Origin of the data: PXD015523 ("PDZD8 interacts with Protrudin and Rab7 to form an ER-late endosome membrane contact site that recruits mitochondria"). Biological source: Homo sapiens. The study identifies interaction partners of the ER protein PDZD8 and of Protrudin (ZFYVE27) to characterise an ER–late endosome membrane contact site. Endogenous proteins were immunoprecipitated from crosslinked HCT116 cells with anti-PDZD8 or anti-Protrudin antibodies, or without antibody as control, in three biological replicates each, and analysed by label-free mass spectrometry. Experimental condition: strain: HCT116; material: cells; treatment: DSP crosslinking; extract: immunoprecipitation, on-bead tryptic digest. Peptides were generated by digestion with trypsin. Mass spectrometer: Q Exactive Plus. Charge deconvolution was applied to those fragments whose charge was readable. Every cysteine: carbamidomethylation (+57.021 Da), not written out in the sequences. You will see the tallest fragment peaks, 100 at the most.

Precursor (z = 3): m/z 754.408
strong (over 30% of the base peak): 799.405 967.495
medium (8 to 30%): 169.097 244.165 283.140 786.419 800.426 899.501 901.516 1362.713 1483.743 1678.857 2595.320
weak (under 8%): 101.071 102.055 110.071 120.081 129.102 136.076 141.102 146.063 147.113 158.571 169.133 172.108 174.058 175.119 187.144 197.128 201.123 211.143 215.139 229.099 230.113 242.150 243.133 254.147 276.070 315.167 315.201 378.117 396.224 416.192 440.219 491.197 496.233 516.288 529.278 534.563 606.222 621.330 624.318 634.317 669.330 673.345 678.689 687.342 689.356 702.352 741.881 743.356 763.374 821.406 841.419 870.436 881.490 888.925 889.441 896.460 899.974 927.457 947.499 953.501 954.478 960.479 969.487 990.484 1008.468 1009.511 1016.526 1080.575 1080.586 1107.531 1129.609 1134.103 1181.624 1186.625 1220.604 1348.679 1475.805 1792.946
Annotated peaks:
175.12	y1
516.29	y5
702.35	y7
799.41	y8
870.44	y9
967.50	y10
1080.58	y11
1362.71	y14
1475.81	y15
201.12	b2
687.34	b7
786.42	b8
899.50	b9
1181.62	b12
673.35	y14-NH3^2+
254.15	b3-H2O
881.49	b9-H2O
244.17	a3
141.10	int. PA-CO
169.10	int. PA
211.14	int. LP
215.14	int. EL-CO
242.15	int. QL
243.13	int. EL
283.14	int. PGQ
396.22	int. LPGQ
416.19	int. VCGV
101.07	Imm-Q
102.06	Imm-E
Top candidate: VTAVCGVVLPGQLPAPGELGGNR (very strong)
Modified residues: only the fixed ones
Chemical formula: C98H165N29O30S
Matched intensity: 58%
Protein: Midasin (MDN1, Q9NU22)
Organism: Homo sapiens
Stretches of unproven order: V1-T2, A3-V7, P10-Q12, G17-E18, L19-N22